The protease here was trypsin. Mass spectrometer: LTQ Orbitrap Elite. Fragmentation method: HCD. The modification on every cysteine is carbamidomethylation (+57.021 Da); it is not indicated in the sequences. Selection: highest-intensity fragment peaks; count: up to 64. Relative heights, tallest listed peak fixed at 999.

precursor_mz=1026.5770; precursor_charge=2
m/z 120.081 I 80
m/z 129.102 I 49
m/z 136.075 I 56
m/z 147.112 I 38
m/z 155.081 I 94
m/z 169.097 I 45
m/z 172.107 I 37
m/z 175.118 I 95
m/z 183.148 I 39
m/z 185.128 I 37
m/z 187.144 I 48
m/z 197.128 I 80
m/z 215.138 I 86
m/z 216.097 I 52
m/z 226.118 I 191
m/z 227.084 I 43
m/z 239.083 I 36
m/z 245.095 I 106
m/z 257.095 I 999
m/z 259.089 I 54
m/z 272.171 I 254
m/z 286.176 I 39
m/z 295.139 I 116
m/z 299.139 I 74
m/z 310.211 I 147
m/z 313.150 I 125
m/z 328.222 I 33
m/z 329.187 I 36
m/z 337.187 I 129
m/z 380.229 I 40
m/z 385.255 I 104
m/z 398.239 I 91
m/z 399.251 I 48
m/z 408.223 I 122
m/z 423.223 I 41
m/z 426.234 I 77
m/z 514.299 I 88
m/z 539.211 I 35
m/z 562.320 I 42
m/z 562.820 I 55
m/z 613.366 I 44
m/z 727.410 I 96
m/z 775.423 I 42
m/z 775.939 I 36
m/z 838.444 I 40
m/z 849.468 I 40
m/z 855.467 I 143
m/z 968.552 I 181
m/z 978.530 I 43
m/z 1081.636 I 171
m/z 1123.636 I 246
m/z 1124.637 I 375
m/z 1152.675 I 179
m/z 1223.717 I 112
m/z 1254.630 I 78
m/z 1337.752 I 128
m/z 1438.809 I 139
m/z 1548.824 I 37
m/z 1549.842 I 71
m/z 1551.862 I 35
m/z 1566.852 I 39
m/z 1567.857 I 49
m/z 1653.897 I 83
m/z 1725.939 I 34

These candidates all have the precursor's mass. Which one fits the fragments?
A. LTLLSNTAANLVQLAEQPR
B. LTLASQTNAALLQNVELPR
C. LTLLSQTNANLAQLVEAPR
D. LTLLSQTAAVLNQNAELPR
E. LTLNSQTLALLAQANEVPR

Answer B: LTLASQTNAALLQNVELPR.

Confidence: 99%
What each peak is: 272.171 y2; 968.552 y8; 1152.675 y10; 1081.636 y9; 310.211 b3-18; 855.467 y7; 1438.809 y13; 1337.752 y12; 1223.717 y11; 385.255 y3; 727.410 y6; 175.118 y1; 514.299 y4; 215.138 b2; 1653.897 y15; 197.128 b2-18; 1549.842 y14-17; 1567.857 y14 13C; 187.144 a2; 613.366 y5; 775.423 y14-17^2+; 838.444 y7-17; 1566.852 y14; 286.176 int TLA; 328.222 b3